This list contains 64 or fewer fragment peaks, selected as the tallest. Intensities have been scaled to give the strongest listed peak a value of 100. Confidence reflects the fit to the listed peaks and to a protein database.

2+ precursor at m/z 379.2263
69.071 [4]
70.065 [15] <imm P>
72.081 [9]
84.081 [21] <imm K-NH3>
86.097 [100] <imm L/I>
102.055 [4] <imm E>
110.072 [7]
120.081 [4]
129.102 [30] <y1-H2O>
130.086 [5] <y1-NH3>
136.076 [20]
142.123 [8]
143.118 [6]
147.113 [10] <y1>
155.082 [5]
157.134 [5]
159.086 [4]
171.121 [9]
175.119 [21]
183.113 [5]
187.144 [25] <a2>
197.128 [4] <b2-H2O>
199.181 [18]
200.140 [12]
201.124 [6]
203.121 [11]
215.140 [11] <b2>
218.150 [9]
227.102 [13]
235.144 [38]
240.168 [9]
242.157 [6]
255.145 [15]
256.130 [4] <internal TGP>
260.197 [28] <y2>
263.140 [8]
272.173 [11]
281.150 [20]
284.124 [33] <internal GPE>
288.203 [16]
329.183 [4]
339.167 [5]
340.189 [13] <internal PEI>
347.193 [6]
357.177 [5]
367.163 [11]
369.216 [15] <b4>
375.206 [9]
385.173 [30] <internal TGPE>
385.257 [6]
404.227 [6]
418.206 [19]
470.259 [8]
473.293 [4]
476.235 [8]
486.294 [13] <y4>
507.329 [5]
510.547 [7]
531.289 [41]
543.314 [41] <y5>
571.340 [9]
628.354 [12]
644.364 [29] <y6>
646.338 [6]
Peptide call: ITGPEIK
Confidence: almost certain
Alternative assignments: nothing close
Mods: none; Error: -0.1 ppm; Matched intensity: 48%; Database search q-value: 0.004; From protein: Periostin (Postn, Q62009); Observed mass: 756.438 Da; Termini: one end was not made by the enzyme

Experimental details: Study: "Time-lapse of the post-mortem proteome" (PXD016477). Taxonomy: Mus musculus. Dentaries cleaned, crushed, HCl-demineralised; pellet resuspended in ammonium bicarbonate/DTT/urea, trypsin digested; nano-LC C18 120 min gradient on Q Exactive, DDA top-10, label-free spectral counting. Sample conditions: strain: CBB6F1; material: mandible (dentary); genotype: wild type; treatment: post-mortem at 21 °C; time: 24 h post-mortem. Protein digestion was performed with trypsin. Data were collected on Q Exactive.